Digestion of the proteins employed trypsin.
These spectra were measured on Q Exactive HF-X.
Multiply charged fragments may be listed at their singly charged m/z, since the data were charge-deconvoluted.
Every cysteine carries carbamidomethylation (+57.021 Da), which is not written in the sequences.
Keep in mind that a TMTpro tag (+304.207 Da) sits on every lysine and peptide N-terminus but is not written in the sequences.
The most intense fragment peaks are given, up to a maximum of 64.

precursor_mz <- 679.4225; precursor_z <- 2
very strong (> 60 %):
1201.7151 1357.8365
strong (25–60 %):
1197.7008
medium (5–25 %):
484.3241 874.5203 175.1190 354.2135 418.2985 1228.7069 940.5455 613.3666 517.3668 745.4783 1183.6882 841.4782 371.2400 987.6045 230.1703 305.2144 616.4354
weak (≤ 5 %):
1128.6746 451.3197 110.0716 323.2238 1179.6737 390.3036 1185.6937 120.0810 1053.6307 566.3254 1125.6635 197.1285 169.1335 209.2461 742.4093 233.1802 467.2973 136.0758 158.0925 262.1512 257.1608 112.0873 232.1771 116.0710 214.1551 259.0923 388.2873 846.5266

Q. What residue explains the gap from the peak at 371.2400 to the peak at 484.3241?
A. Gap: 113.0841 | Match: leucine or isoleucine (L/I) | Residue mass: 113.0841

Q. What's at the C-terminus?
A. It is arginine (R).

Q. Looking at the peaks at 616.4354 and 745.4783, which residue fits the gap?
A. The residue matching the gap of 129.0429 is glutamate (E), residue mass 129.0426.

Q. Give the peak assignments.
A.
112.0873 → R-17 immonium
158.0925 → y1-17
175.1190 → y1
257.1608 → y2-17
305.2144 → intact tag
354.2135 → y3-17
371.2400 → y3
390.3036 → a1
418.2985 → b1
467.2973 → y4-17
484.3241 → y4
517.3668 → b2
613.3666 → y5
616.4354 → b3
742.4093 → y6
745.4783 → b4
841.4782 → y7
846.5266 → a5
874.5203 → b5
940.5455 → y8
987.6045 → b6
1357.8365 → precursor

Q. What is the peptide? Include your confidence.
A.
  LVVEELPVR - very high

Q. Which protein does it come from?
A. Titin (TTN, A0A9F5I8Y1), residues 10498 to 10506.